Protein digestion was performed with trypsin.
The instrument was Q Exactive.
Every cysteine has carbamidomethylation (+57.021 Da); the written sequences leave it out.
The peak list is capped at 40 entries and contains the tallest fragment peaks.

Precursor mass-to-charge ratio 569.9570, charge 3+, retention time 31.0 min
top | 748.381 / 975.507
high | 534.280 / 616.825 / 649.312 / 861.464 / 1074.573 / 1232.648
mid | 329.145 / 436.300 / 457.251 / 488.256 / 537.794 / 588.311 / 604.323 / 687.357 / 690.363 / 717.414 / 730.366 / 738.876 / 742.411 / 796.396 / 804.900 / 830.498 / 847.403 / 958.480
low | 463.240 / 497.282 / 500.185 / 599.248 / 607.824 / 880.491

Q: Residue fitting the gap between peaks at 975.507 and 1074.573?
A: Between the peaks lies a gap of 99.066, matching valine (V), for which the residue mass is 99.068.

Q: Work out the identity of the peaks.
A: 463.240 [y_3] | 534.280 [y_4] | 649.312 [y_5] | 748.381 [y_6] | 861.464 [y_7] | 975.507 [y_8] | 488.256 [y_8++] | 1074.573 [y_9] | 537.794 [y_9++] | 588.311 [y_10++] | 1232.648 [y_11] | 616.825 [y_11++] | 690.363 [y_12++] | 804.900 [y_14++] | 329.145 [b_3] | 847.403 [b_8] | 730.366 [y_6-H2O] | 958.480 [y_8-NH3] | 607.824 [y_11-H2O++] | 738.876 [y_13-NH3++] | 796.396 [y_14-NH3++]

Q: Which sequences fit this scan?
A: VDNFGTVNLVDACRK, probability 0.99

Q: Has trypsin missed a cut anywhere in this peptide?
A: missed=1; after R14.

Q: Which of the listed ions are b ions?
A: b3 and b8.

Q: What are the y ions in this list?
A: y3, y4, y5, y6, y7, y8, y9, y10, y11, y12 and y14.